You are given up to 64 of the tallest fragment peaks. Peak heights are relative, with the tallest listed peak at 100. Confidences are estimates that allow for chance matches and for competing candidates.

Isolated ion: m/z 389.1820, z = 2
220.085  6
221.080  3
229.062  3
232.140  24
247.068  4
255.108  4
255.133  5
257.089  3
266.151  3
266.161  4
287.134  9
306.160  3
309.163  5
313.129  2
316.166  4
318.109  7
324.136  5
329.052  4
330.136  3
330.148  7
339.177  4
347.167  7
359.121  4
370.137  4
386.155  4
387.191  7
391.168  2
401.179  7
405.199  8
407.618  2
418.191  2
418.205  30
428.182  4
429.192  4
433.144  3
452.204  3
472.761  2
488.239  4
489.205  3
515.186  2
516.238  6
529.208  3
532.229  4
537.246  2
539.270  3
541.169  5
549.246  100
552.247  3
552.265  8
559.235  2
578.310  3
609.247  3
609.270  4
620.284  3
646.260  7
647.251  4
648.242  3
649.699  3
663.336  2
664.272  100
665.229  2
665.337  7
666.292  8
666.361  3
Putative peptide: LDMADGR
Confidence: 99%
Other possibilities: none close
Mods: none
Chemical formula: C30H52N10O12S
Theoretical neutral mass: 776.3487 Da
Mass error: +1.0 ppm
Share of listed intensity explained: 57%
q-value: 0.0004
Taxon: Brucella abortus
Neutral mass: 776.349 Da
Residues the ladder does not order: G6-R7
Ion assignments:
ion	m/z
y2	232.140
internal-DMA	318.109
y3	347.167
y4-NH3	401.179
y4	418.205
y5	549.246
y6-H2O	646.260
y6-NH3	647.251
y6	664.272

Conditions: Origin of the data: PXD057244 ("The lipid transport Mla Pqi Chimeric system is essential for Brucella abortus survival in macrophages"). Organism of origin: Brucella abortus. The sample: material: cell lysate; extract: Strep-tag affinity pull-down of MpcA (MagStrep XT beads). Proteolysis: trypsin. The spectra were recorded on timsTOF Pro.